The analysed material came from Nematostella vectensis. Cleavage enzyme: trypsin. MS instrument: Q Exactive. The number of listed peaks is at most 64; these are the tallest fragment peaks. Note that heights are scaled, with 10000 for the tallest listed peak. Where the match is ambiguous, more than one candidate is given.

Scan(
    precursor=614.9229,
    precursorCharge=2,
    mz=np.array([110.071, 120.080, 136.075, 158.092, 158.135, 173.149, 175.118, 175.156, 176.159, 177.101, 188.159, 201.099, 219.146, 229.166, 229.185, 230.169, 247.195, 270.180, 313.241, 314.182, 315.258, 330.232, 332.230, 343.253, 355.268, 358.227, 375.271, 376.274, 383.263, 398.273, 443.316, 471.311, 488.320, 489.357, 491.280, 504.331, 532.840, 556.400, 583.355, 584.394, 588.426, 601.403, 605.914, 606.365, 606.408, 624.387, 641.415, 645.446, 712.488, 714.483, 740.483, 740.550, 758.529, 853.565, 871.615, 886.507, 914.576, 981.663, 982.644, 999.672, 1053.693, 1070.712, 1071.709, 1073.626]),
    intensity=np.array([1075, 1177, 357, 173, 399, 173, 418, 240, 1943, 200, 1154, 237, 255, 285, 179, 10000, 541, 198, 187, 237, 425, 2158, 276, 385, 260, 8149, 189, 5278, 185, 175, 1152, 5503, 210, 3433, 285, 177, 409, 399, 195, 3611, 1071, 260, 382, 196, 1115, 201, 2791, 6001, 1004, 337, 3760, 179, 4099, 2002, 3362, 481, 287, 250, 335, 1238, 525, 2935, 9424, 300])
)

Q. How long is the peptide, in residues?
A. It has 7 residues.

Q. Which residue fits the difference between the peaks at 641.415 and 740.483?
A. The separation is 99.068, consistent with valine (V) at residue mass 99.068.

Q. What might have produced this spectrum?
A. (+229.16)-QLLGVIK(+229.16)
Posterior probability: 0.99

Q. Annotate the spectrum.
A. 376.274 y1 +K(+229.16), 489.357 y2 +I, 588.426 y3 +V, 645.446 y4 +G, 758.529 y5 +L, 871.615 y6 +L, 358.227 b1 +(+229.16)-Q, 471.311 b2 +L, 584.394 b3 +L, 641.415 b4 +G, 740.483 b5 +V, 853.565 b6 +I, 624.387 b4-NH3, 330.232 a1, 443.316 a2, 556.400 a3, 712.488 a5, 605.914 precursor-H2O++, 606.408 precursor-NH3++, 270.180 int. LGV, 383.263 int. LLGV, 230.169 cleaved tag

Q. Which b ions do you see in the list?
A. b1, b2, b3, b4, b5 and b6.